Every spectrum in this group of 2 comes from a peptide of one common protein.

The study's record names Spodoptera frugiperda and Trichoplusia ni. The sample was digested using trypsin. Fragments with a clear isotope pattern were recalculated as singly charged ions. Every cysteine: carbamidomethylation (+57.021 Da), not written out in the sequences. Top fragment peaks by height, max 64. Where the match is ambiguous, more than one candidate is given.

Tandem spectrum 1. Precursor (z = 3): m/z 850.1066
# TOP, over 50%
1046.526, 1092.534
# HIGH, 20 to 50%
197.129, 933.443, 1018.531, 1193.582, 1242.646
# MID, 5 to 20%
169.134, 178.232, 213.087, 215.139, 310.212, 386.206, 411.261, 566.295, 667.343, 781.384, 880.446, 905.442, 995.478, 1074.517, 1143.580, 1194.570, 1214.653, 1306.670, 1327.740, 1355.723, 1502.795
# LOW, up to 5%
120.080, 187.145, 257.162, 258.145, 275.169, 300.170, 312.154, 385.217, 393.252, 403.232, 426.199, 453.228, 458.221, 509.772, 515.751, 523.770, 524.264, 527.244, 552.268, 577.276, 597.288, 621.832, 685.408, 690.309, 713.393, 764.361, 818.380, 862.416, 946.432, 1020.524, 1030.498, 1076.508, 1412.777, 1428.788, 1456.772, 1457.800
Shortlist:
1. FGESRPTSAIPVITPDVNTYQQK | 99%
Labelled peaks: 275.169 (y2), 403.232 (y3), 566.295 (y4), 667.343 (y5), 781.384 (y6), 880.446 (y7), 995.478 (y8), 1092.534 (y9), 1193.582 (y10), 597.288 (y10^2), 1306.670 (y11), 1502.795 (y13), 577.276 (b5), 862.416 (b8), 933.443 (b9), 1046.526 (b10), 523.770 (b10^2), 1143.580 (b11), 1242.646 (b12), 621.832 (b12^2), 1355.723 (b13), 1456.772 (b14), 257.162 (y2-H2O), 258.145 (y2-NH3), 385.217 (y3-H2O), 386.206 (y3-NH3), 764.361 (y6-NH3), 1074.517 (y9-H2O), 458.221 (b9-H2O^2), 1018.531 (a10), 1214.653 (a12), 1327.740 (a13), 1428.788 (a14), 169.134 (internal-PV-CO), 187.145 (internal-IT-CO), 197.129 (internal-PV), 213.087 (internal-PD), 215.139 (internal-IT), 310.212 (internal-IPV), 312.154 (internal-PDV), 411.261 (internal-PVIT), 426.199 (internal-PDVN), 527.244 (internal-PDVNT), 690.309 (internal-PDVNTY), 120.080 (F immonium)

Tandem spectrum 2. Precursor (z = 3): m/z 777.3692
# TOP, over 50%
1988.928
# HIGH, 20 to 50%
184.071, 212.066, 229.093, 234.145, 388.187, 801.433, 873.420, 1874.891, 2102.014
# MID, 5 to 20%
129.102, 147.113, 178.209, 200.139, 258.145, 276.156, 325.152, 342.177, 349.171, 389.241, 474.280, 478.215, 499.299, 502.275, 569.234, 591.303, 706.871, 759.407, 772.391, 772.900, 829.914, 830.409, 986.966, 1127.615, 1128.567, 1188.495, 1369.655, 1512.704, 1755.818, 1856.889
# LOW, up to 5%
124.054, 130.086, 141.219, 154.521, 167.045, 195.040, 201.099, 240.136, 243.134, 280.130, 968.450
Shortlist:
1. NNLNESDMERPTQPLLEDSK | 99%
Labelled peaks: 147.113 (y1), 234.145 (y2), 349.171 (y3), 478.215 (y4), 591.303 (y5), 801.433 (y7), 1127.615 (y10), 706.871 (y12^2), 772.391 (y13^2), 829.914 (y14^2), 873.420 (y15^2), 1874.891 (y16), 1988.928 (y17), 2102.014 (y18), 229.093 (b2), 342.177 (b3), 129.102 (y1-H2O), 130.086 (y1-NH3), 1856.889 (y16-H2O), 212.066 (b2-NH3), 325.152 (b3-NH3), 201.099 (a2), 243.134 (internal-LE), 830.409 (y14^2 M+1)

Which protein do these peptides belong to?
Uncharacterized protein LOC113495778 isoform X1 (LOC113495778, A0A7E5VQE5, Trichoplusia ni).

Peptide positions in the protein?
NNLNESDMERPTQPLLEDSK (65-84), FGESRPTSAIPVITPDVNTYQQK (181-203).

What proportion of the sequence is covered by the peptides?
Residues covered: 43; residues in the protein: 309; coverage: 14%.